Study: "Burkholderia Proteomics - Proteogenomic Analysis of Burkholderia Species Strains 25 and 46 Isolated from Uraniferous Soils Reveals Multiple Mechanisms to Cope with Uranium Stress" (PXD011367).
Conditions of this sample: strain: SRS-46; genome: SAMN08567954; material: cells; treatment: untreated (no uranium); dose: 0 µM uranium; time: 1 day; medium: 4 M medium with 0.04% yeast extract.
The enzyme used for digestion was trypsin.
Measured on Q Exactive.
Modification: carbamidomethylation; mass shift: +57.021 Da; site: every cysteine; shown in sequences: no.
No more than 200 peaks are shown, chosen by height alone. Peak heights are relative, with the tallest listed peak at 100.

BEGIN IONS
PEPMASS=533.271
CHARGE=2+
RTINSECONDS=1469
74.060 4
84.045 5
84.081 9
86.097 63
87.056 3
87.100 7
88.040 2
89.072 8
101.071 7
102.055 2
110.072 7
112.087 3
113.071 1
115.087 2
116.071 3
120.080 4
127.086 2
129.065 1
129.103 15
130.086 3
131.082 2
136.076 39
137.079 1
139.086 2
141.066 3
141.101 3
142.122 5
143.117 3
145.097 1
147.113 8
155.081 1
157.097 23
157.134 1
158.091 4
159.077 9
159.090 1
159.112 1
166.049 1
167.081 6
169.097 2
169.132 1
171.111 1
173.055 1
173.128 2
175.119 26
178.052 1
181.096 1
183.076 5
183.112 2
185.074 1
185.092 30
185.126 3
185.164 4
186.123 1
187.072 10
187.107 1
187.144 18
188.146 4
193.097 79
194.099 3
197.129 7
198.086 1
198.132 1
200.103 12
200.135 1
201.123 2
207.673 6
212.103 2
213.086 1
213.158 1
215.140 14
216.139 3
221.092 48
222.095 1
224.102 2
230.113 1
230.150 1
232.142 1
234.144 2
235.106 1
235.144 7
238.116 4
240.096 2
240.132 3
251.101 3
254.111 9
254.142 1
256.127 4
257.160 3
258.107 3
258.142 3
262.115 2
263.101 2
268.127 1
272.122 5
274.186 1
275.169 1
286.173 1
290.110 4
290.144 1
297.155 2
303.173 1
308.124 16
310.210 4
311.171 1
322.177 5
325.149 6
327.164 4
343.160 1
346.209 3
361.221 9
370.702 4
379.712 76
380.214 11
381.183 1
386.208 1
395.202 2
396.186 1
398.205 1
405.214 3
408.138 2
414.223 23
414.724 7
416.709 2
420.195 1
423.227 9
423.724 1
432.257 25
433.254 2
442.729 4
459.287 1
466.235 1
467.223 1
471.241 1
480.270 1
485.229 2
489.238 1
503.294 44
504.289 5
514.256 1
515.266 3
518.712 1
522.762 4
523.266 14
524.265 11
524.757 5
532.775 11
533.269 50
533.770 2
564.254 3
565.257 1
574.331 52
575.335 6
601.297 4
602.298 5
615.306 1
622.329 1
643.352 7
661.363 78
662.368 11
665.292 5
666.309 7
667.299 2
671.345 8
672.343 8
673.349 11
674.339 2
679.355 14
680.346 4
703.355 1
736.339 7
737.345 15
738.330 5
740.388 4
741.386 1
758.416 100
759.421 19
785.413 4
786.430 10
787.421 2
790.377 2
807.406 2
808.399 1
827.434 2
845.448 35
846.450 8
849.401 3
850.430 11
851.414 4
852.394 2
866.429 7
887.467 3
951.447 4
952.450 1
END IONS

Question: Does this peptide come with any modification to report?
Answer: No modifications to list.

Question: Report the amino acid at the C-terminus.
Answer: R, that is, arginine.

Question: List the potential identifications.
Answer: GYSPSAAASVR
Posterior probability: 99%
Runners-up: none

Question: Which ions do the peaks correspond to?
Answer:
758.42 y(8)
193.10 a(2)
661.36 y(7)
379.71 y(8)(2+)
574.33 y(6)
533.27 precursor(2+)
221.09 b(2)
503.29 y(5)
136.08 immonium Y
845.45 y(9)
185.09 int(SP)
175.12 y(1)
432.26 y(4)
157.10 int(SP-CO)
414.22 y(9)-H2O(2+)
759.42 y(8) 13C
308.12 b(3)
662.37 y(7) 13C
380.21 y(8)(2+) 13C
423.23 y(9)(2+)
254.11 int(SPS-H2O)
159.08 int(SA)
361.22 y(3)
846.45 y(9) 13C
643.35 y(7)-H2O
414.72 y(9)-H2O(2+) 13C
575.34 y(6) 13C
167.08 int(SP-H2O)
322.18 y(7)-H2O(2+)
524.76 precursor-NH3(2+)
272.12 int(SPS)
327.16 int(PSAA)
256.13 int(PSA)
370.70 y(8)-H2O(2+)
158.09 y(1)-NH3
194.10 a(2) 13C
251.10 int(YS)
112.09 immonium R-NH3
257.16 y(2)-NH3
141.07 int(SA-H2O)
131.08 int(SA-CO)
169.10 int(SV-H2O)
533.77 precursor(2+) 13C
212.10 int(SAA-H2O)
827.43 y(9)-H2O
398.21 int(PSAAA)
137.08 immonium Y 13C
159.11 int(SV-CO)
230.11 int(SAA)
343.16 int(SPSA)
274.19 y(2)
222.10 b(2) 13C
187.11 int(SV)

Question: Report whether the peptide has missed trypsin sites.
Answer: No.

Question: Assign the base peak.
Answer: m/z 758.416 corresponds to y(8), i.e. the last 8 residues (PSAAASVR), charge 1+.

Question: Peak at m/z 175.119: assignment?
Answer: m/z 175.119 is assigned as y(1), that is, the last residue (R), charge 1+.

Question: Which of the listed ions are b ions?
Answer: b2 and b3.